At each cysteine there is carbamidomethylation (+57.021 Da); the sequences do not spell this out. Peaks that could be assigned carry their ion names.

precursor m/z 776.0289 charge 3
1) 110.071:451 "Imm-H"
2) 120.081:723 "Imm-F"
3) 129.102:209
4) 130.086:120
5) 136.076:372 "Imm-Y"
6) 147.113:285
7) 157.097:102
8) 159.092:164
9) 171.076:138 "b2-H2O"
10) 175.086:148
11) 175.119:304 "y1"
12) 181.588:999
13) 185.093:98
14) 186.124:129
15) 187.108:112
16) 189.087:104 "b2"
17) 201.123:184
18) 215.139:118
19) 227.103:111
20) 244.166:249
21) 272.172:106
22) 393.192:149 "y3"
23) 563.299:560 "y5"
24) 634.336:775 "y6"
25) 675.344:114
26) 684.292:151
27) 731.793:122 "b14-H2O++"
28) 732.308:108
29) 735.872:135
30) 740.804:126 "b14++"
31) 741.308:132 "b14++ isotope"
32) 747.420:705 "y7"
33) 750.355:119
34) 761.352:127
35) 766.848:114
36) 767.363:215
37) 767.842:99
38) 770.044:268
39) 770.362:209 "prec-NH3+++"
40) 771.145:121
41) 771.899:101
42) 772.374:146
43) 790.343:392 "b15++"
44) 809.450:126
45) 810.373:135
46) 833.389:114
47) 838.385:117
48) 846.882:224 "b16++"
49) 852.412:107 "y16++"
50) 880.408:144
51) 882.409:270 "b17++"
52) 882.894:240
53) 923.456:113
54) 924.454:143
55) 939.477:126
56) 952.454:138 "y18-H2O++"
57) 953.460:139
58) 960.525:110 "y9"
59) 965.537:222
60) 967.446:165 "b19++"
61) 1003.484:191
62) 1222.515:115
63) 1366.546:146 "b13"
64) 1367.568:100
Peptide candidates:
1) STESAFHYEADGANVLAGIMSR, probability 0.90
Formula: C99H152N28O35S; Explained intensity: 48%; Taxon: Homo sapiens; Neutral mass: 2325.065 Da; Order not shown by the fragments: S1-T2, E3-F6, H7-A13, G18-I19, M20-S21

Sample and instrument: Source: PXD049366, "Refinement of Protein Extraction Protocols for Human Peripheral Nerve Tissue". Organism(s): Homo sapiens. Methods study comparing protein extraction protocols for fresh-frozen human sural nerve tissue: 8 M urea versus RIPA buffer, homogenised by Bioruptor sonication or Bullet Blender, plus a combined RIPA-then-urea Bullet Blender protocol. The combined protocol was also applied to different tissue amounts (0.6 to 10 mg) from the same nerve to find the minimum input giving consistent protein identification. Recorded for this sample: material: sural nerve tissue, fresh frozen; extract: RIPA buffer then 8 M urea, Bullet Blender; dose: 4700 µg tissue. Digestion protease: trypsin. Instrument: Orbitrap Eclipse, HCD.